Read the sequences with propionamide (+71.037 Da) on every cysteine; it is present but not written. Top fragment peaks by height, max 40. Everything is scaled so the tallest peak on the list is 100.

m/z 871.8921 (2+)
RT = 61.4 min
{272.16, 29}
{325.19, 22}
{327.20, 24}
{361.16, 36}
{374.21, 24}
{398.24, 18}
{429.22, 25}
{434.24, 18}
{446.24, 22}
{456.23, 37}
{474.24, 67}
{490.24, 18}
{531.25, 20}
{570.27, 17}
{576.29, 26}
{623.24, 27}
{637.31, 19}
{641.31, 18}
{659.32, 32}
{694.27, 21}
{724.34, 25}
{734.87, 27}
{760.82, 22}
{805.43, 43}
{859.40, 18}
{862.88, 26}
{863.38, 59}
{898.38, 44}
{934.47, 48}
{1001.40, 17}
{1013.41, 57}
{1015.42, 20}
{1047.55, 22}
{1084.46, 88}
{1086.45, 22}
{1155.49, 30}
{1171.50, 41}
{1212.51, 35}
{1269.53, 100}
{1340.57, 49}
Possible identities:
#1 LGTMAGGAADCSFWER: 0.99
Modifications: only the fixed ones | Chemical formula: C74H111N21O24S2 | Error: +8.3 ppm | Share of listed intensity explained: 63% | Bonds covered: 11 of 15 | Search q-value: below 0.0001 | Source protein: Proteasome subunit beta type-5 (PSMB5, P28074) | Protein positions: 101-116 | Protein's organism: Homo sapiens | Residues whose order the peaks leave open: L1-T3, W14-R16
Assigned peaks:
{272.16, 29} (b3+)
{325.19, 22} (n/a)
{327.20, 24} (n/a)
{361.16, 36} (int GTMA)
{374.21, 24} (n/a)
{398.24, 18} (n/a)
{429.22, 25} (n/a)
{434.24, 18} (n/a)
{446.24, 22} (a5+)
{456.23, 37} (b5-H2O+)
{474.24, 67} (b5+)
{490.24, 18} (y3+)
{531.25, 20} (b6+)
{570.27, 17} (b7-H2O+)
{576.29, 26} (n/a)
{623.24, 27} (n/a)
{637.31, 19} (y4+)
{641.31, 18} (b8-H2O+)
{659.32, 32} (b8+)
{694.27, 21} (n/a)
{724.34, 25} (y5+)
{734.87, 27} (n/a)
{760.82, 22} (n/a)
{805.43, 43} (n/a)
{859.40, 18} (n/a)
{862.88, 26} (precursor-H2O++)
{863.38, 59} (precursor-NH3++)
{898.38, 44} (y6+)
{934.47, 48} (n/a)
{1001.40, 17} (n/a)
{1013.41, 57} (y7+)
{1015.42, 20} (n/a)
{1047.55, 22} (n/a)
{1084.46, 88} (y8+)
{1086.45, 22} (n/a)
{1155.49, 30} (y9+)
{1171.50, 41} (n/a)
{1212.51, 35} (y10+)
{1269.53, 100} (y11+)
{1340.57, 49} (y12+)

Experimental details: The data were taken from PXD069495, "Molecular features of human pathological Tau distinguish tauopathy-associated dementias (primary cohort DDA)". Organism: Homo sapiens. Digestion enzyme: trypsin. The peptides were measured on timsTOF Pro.